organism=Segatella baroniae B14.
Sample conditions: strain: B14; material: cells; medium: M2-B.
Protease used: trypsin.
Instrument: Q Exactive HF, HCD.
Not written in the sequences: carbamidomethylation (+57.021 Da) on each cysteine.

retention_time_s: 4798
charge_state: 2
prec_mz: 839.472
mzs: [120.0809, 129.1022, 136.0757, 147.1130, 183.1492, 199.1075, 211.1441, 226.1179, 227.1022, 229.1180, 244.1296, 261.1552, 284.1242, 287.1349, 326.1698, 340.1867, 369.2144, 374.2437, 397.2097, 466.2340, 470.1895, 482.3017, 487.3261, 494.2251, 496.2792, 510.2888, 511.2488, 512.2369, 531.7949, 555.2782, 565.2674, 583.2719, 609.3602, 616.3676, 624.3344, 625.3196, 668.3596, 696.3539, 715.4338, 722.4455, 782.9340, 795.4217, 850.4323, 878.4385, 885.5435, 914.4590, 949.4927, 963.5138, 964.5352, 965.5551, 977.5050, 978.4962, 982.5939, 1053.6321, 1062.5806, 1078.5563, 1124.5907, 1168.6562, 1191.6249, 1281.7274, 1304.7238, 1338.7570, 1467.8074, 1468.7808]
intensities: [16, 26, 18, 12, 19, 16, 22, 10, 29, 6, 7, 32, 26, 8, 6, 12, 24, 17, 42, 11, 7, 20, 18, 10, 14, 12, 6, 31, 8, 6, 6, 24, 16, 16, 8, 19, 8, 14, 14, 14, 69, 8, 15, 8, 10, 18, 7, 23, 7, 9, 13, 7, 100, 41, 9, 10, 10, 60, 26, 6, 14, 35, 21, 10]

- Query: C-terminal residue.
  Lysine (K).

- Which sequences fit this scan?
  1. IPEGIDAPGIVELLNK, secure

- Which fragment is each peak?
  129.10 is y1-18 | 147.11 is y1 | 183.15 is a2 | 199.11 is internal-PE-28 | 211.14 is b2 | 226.12 is internal-APG | 227.10 is internal-PE | 229.12 is internal-ID | 244.13 is y2-17 | 261.16 is y2 | 284.12 is internal-PEG | 340.19 is b3 | 369.21 is a4 | 374.24 is y3 | 397.21 is b4 | 487.33 is y4 | 496.28 is internal-PGIVE | 510.29 is b5 | 512.24 is internal-PEGID | 583.27 is internal-PEGIDA | 609.36 is internal-PGIVEL | 616.37 is y5 | 625.32 is b6 | 668.36 is a7 | 696.35 is b7 | 715.43 is y6 | 782.93 is y15^2 | 850.43 is b9 | 885.54 is y8 | 963.51 is b10 | 982.59 is y9 | 1053.63 is y10 | 1062.58 is b11 | 1168.66 is y11 | 1191.62 is b12 | 1304.72 is b13 | 1338.76 is y13 | 1467.81 is y14

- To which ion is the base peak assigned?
  m/z 982.5939, ion y9, the last 9 residues (PGIVELLNK), charge 1+.

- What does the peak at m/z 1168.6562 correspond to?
  The peak at m/z 1168.6562 is assigned to y11, which represents the last 11 residues (DAPGIVELLNK), charge 1+.